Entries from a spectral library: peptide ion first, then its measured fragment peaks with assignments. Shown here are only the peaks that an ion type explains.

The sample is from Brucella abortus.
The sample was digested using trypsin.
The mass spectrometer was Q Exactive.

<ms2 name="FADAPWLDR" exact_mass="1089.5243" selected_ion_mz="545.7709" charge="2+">
<peak_list>
<pt MZ="120.081" RelativeIntensity="1.00" ann="imm(F)"/>
<pt MZ="158.093" RelativeIntensity="0.02" ann="y(1)-NH3"/>
<pt MZ="175.119" RelativeIntensity="0.21" ann="y(1)"/>
<pt MZ="187.072" RelativeIntensity="0.01" ann="int AD"/>
<pt MZ="191.118" RelativeIntensity="0.34" ann="a(2)"/>
<pt MZ="219.113" RelativeIntensity="0.20" ann="b(2)"/>
<pt MZ="273.120" RelativeIntensity="0.01" ann="y(2)-NH3"/>
<pt MZ="284.139" RelativeIntensity="0.05" ann="int PW"/>
<pt MZ="290.148" RelativeIntensity="0.02" ann="y(2)"/>
<pt MZ="334.141" RelativeIntensity="0.33" ann="b(3)"/>
<pt MZ="343.685" RelativeIntensity="0.08" ann="y(5) 2+"/>
<pt MZ="403.232" RelativeIntensity="0.06" ann="y(3)"/>
<pt MZ="405.177" RelativeIntensity="0.01" ann="b(4)"/>
<pt MZ="512.253" RelativeIntensity="0.02" ann="int PWLD"/>
<pt MZ="589.310" RelativeIntensity="0.09" ann="y(4)"/>
<pt MZ="669.336" RelativeIntensity="0.05" ann="y(5)-NH3"/>
<pt MZ="686.363" RelativeIntensity="0.65" ann="y(5)"/>
<pt MZ="757.400" RelativeIntensity="0.34" ann="y(6)"/>
<pt MZ="872.429" RelativeIntensity="0.47" ann="y(7)"/>
<pt MZ="943.465" RelativeIntensity="0.14" ann="y(8)"/>
</peak_list>
</ms2>
Reliability: confident

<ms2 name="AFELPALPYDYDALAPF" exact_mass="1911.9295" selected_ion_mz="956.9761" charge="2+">
<peak_list>
<pt MZ="120.081" RelativeIntensity="0.06" ann="imm(F)"/>
<pt MZ="141.103" RelativeIntensity="0.03" ann="int PA-CO"/>
<pt MZ="166.086" RelativeIntensity="0.01" ann="y(1)"/>
<pt MZ="169.098" RelativeIntensity="0.09" ann="int PA"/>
<pt MZ="191.119" RelativeIntensity="0.10" ann="a(2)"/>
<pt MZ="219.113" RelativeIntensity="0.13" ann="b(2)"/>
<pt MZ="261.124" RelativeIntensity="0.01" ann="int PY"/>
<pt MZ="263.140" RelativeIntensity="1.00" ann="y(2)"/>
<pt MZ="277.119" RelativeIntensity="0.02" ann="int FE"/>
<pt MZ="282.181" RelativeIntensity="0.08" ann="int LPA"/>
<pt MZ="334.177" RelativeIntensity="0.07" ann="y(3)"/>
<pt MZ="348.156" RelativeIntensity="0.15" ann="b(3)"/>
<pt MZ="353.219" RelativeIntensity="0.03" ann="int ALAP"/>
<pt MZ="376.151" RelativeIntensity="0.10" ann="int PYD"/>
<pt MZ="390.204" RelativeIntensity="0.02" ann="int FEL"/>
<pt MZ="461.240" RelativeIntensity="0.05" ann="b(4)"/>
<pt MZ="465.162" RelativeIntensity="0.01" ann="int DYDA"/>
<pt MZ="487.256" RelativeIntensity="0.01" ann="int FELP"/>
<pt MZ="539.215" RelativeIntensity="0.04" ann="int PYDY"/>
<pt MZ="601.338" RelativeIntensity="0.01" ann="a(6)"/>
<pt MZ="611.323" RelativeIntensity="0.02" ann="b(6)-H2O"/>
<pt MZ="629.332" RelativeIntensity="0.10" ann="b(6)"/>
<pt MZ="654.243" RelativeIntensity="0.14" ann="int PYDYD"/>
<pt MZ="657.324" RelativeIntensity="0.03" ann="int PALPYD"/>
<pt MZ="714.420" RelativeIntensity="0.02" ann="a(7)"/>
<pt MZ="725.280" RelativeIntensity="0.07" ann="int PYDYDA"/>
<pt MZ="742.420" RelativeIntensity="0.08" ann="b(7)"/>
</peak_list>
</ms2>
Reliability: confident

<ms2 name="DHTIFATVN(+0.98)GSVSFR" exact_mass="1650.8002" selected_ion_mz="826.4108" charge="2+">
<peak_list>
<pt MZ="120.081" RelativeIntensity="0.36" ann="imm(F)"/>
<pt MZ="175.119" RelativeIntensity="0.15" ann="y(1)"/>
<pt MZ="225.099" RelativeIntensity="0.27" ann="a(2)"/>
<pt MZ="253.094" RelativeIntensity="1.00" ann="b(2)"/>
<pt MZ="336.131" RelativeIntensity="0.55" ann="b(3)-H2O"/>
<pt MZ="354.141" RelativeIntensity="0.58" ann="b(3)"/>
<pt MZ="439.231" RelativeIntensity="0.05" ann="a(4)"/>
<pt MZ="449.213" RelativeIntensity="0.34" ann="b(4)-H2O"/>
<pt MZ="467.224" RelativeIntensity="0.09" ann="b(4)"/>
<pt MZ="614.290" RelativeIntensity="0.06" ann="b(5)"/>
<pt MZ="652.344" RelativeIntensity="0.66" ann="y(6)"/>
<pt MZ="767.374" RelativeIntensity="0.41" ann="y(7)"/>
<pt MZ="768.366" RelativeIntensity="0.21" ann="b(7)-H2O"/>
<pt MZ="817.409" RelativeIntensity="0.07" ann="precursor-H2O 2+"/>
<pt MZ="817.898" RelativeIntensity="0.06" ann="precursor-NH3 2+"/>
<pt MZ="866.443" RelativeIntensity="0.08" ann="y(8)"/>
<pt MZ="867.429" RelativeIntensity="0.73" ann="b(8)-H2O"/>
<pt MZ="967.493" RelativeIntensity="0.26" ann="y(9)"/>
<pt MZ="1038.524" RelativeIntensity="0.38" ann="y(10)"/>
<pt MZ="1167.571" RelativeIntensity="0.07" ann="y(11)-H2O"/>
<pt MZ="1185.591" RelativeIntensity="0.75" ann="y(11)"/>
<pt MZ="1298.682" RelativeIntensity="0.29" ann="y(12)"/>
<pt MZ="1381.707" RelativeIntensity="0.06" ann="y(13)-H2O"/>
<pt MZ="1382.709" RelativeIntensity="0.07" ann="y(13)-NH3"/>
<pt MZ="1399.723" RelativeIntensity="0.27" ann="y(13)"/>
</peak_list>
</ms2>
Reliability: confident